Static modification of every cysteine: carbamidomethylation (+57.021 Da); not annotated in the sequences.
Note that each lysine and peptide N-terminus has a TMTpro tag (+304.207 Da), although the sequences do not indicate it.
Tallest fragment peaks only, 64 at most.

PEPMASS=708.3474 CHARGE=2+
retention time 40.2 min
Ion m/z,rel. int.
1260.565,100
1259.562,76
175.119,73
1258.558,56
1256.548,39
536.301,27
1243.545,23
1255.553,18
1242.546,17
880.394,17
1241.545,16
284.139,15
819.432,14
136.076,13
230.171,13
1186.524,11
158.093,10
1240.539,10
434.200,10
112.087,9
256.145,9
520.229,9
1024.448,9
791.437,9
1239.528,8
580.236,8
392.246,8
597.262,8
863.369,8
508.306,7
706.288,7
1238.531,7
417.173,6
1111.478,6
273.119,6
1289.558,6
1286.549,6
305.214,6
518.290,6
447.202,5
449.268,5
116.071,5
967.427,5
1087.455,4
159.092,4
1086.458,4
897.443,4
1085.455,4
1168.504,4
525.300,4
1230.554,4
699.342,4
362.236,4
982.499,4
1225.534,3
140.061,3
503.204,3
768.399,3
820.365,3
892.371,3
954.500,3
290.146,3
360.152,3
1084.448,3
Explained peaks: y1 (175.12); y2 (290.15); y4 (434.20); y5 (597.26); y7 (880.39); y8 (967.43); y9 (1024.45); b1 (392.25); b2 (449.27); b3 (536.30); b5 (819.43); b6 (982.50); y1-NH3 (158.09); y2-NH3 (273.12); y3-NH3 (360.15); y4-NH3 (417.17); y5-NH3 (580.24); y7-NH3 (863.37); b3-H2O (518.29); a3 (508.31); a5 (791.44); a6 (954.50); prec-H2O^2+ (699.34); internal-PWY (447.20); internal-PWYGSD (706.29); imm(R-NH3) (112.09); imm(Y) (136.08); imm(W) (159.09); intact tag (305.21)
Candidates, best first: {"SGSPWYGSDR": 0.99}
PTMs: only the fixed ones; Molecular formula: C56[13C]7H91N15[15N]2O20; Intensity explained: 37%; Backbone bonds with an ion: 7 of 9; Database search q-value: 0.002; Order not fixed by the main ion series: P4-W5, G7-S8

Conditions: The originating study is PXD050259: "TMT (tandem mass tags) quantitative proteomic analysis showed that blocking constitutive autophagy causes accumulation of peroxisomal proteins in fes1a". Organism: Arabidopsis thaliana. Sample conditions: material: seedlings; medium: MS solid medium. Proteolysis: trypsin. The spectra come from Q Exactive HF, and fragmentation was by HCD.